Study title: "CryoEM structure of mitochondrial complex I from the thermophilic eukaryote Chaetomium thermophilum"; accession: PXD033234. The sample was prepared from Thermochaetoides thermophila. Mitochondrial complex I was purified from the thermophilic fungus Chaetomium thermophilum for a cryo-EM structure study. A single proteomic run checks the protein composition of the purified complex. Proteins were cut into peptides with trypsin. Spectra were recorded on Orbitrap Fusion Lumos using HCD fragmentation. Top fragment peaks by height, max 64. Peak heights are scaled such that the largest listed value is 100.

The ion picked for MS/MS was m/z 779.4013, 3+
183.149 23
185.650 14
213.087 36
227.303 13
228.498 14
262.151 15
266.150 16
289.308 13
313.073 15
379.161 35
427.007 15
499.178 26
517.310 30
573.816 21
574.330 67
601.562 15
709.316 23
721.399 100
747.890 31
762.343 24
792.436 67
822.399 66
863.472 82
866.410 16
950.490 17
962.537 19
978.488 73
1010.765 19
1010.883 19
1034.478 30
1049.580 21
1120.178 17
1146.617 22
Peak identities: 262.15: y2 +SR, 517.31: y5 +AAL, 574.33: y6 +G, 721.40: y7 +F, 792.44: y8 +A, 863.47: y9 +A, 962.54: y10 +V, 1049.58: y11 +S, 1146.62: y12 +P, 573.82: y12^2, 978.49: b10, 950.49: a10, 213.09: int PD, 266.15: int PPA
Candidate: GVPPAQDEAIPDPSVAAFGAALSR 0.90
Modified residues: none
Explained intensity: 58%
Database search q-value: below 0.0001
Species: Chaetomium thermophilum
Neutral mass: 2335.182 Da
Stretches of unproven order: G1-I10, P11-D12, A20-L22, S23-R24